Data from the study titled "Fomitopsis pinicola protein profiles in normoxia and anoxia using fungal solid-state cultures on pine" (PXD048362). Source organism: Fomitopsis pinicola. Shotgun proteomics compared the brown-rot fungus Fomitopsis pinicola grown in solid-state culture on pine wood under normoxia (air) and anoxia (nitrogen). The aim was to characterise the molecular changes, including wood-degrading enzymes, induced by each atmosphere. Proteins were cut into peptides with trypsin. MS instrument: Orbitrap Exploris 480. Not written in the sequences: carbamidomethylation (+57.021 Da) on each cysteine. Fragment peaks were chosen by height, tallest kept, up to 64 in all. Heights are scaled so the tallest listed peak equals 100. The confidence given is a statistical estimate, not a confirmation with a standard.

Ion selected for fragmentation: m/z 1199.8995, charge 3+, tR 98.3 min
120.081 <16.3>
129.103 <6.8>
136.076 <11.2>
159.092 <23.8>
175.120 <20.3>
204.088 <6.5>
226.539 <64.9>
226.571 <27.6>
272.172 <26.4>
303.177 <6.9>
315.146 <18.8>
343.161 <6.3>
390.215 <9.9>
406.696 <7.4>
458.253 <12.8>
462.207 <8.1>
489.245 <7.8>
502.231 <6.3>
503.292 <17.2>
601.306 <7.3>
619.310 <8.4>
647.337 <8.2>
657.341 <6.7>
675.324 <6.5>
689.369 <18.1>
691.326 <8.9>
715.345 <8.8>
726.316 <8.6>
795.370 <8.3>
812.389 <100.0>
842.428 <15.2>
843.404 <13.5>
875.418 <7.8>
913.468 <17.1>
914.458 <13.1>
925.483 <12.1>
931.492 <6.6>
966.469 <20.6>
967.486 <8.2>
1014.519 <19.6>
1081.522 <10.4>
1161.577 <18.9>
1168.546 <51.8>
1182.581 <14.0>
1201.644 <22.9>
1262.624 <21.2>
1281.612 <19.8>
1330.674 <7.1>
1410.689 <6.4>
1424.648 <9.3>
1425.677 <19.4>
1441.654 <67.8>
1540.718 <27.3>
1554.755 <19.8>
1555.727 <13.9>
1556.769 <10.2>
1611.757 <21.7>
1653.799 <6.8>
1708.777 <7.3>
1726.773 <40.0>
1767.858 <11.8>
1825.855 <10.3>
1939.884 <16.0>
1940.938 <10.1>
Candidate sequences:
1. LSTADFDKLDDM[Oxidation]TFTIGGVEYTFTANAQAWPR, 90%
Mods: oxidation on M12; Explained intensity: 33%; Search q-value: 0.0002; Protein match: Peptidase A1 domain-containing protein (FOMPIDRAFT_1029561, S8FUX5); Order taken from the database: L1-D5, F6-I16, N26-A27, Q28-A29
Fragment annotation: 175.120 [y1], 272.172 [y2], 458.253 [y3], 657.341 [y5], 842.428 [y7], 913.468 [y8], 1014.519 [y9], 1161.577 [y10], 1262.624 [y11], 1425.677 [y12], 1554.755 [y13], 1653.799 [y14], 1767.858 [y16], 1555.727 [y27++], 1168.546 [b21++], 875.418 [y16-H2O++], 726.316 [b13-H2O++], 343.161 [int. GGVE], 120.081 [immonium F], 136.076 [immonium Y], 159.092 [immonium W]